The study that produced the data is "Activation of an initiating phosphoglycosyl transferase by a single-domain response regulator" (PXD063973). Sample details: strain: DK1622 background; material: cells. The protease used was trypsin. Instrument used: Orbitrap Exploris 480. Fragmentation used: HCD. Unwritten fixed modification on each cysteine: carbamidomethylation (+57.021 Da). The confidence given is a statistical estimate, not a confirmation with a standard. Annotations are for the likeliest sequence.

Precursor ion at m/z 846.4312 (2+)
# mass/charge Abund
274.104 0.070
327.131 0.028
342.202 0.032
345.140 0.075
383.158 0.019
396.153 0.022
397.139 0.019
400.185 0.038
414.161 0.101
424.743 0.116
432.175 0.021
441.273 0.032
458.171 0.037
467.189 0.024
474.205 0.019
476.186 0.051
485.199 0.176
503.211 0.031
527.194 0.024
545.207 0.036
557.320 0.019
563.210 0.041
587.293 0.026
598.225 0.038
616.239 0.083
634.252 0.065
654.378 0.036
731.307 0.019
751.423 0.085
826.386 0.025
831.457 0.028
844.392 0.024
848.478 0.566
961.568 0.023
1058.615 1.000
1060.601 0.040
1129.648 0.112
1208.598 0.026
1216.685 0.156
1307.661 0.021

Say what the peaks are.
274.104 b_3 | 327.131 b_4-H2O | 345.140 b_4 | 458.171 b_5-H2O | 476.186 b_5 | 545.207 b_6-H2O | 557.320 y_4 | 563.210 b_6 | 616.239 b_7-H2O | 634.252 b_7 | 654.378 y_5 | 731.307 b_8 | 751.423 y_6 | 826.386 b_9-H2O | 831.457 y_7-NH3 | 844.392 b_9 | 848.478 y_7 | 961.568 y_8 | 1058.615 y_9 | 1129.648 y_10 | 1216.685 y_11

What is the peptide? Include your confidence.
SADAMSAPLPPPPVWR
Estimated probability: 0.99
Not ruled out: -

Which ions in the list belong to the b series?
b3, b4, b5, b6, b7, b8 and b9.